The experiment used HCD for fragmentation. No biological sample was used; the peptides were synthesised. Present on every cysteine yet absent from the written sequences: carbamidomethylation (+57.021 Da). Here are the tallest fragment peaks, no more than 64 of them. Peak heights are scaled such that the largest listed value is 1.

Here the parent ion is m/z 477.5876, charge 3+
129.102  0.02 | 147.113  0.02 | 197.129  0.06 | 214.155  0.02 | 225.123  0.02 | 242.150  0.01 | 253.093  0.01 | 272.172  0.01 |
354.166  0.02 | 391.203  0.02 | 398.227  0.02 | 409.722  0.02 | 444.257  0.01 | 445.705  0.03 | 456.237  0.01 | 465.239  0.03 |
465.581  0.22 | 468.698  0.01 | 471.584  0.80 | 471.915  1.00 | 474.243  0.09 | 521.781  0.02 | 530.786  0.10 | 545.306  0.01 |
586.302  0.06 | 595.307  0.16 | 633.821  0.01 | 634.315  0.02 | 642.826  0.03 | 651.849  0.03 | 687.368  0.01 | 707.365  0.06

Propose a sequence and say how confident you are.
QLEIEREEKEK 99%

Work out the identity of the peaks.
y1-H2O at 129.102, y1 at 147.113, a2 at 214.155, b2-NH3 at 225.123, b2 at 242.150, b3-NH3 at 354.166, y6(2+) at 409.722, y7-H2O(2+) at 465.239, p-H2O(3+) at 471.584, p-NH3(3+) at 471.915, y7(2+) at 474.243, y8-H2O(2+) at 521.781, y8(2+) at 530.786, y9-H2O(2+) at 586.302, y9(2+) at 595.307, b10-H2O(2+) at 633.821, b10-NH3(2+) at 634.315, b10(2+) at 642.826, y10(2+) at 651.849